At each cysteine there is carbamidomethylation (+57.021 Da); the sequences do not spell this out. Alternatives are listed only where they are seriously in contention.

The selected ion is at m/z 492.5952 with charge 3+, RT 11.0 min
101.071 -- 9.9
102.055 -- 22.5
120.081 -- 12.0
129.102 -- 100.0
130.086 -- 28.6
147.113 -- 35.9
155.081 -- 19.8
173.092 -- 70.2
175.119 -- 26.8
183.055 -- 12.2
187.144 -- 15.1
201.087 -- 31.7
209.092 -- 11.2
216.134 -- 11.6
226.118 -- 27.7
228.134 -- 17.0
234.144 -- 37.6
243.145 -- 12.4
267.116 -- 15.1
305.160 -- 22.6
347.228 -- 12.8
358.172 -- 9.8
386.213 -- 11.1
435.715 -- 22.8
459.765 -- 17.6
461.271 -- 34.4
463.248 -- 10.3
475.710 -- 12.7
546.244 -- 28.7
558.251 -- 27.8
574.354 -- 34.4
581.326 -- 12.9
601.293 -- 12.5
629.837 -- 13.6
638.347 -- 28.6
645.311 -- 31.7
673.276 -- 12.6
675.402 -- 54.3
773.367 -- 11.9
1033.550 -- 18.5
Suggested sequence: AENKDDKTLNLSK
Confidence in the match: almost certain, 99%
Mods: none
Calculated monoisotopic mass: 1474.7627 Da
Intensity explained: 67%
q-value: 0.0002
Neutral mass: 1474.764 Da
Order taken from the database: A1-E2
Identified fragments:
ion	m/z
imm E	102.055
y1-H2O	129.102
y1-NH3	130.086
y1	147.113
a2	173.092
b2	201.087
y2-H2O	216.134
internal LN	228.134
y2	234.144
internal NK	243.145
y3	347.228
internal NKD	358.172
y8^2	459.765
y4	461.271
b5	558.251
y5	574.354
y10^2	581.326
y11-NH3^2	629.837
y11^2	638.347
b6	673.276
y6	675.402
y9	1033.550

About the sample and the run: The sample originates from Homo sapiens. Deep label-free proteomics of cardiac biopsies taken during mitral valve surgery from patients with mitral valve regurgitation and dilated left atrium but no atrial fibrillation, comparing right atrium, left atrium and left ventricle. These runs cover only right atrial biopsies from three individuals, each pre-fractionated into 12 high-pH fractions. Sample details: material: right atrium biopsy; clinical group: mitral valve regurgitation; fraction: 1. The enzyme used for digestion was trypsin. The instrument in this experiment was Q Exactive; ions were fragmented by HCD.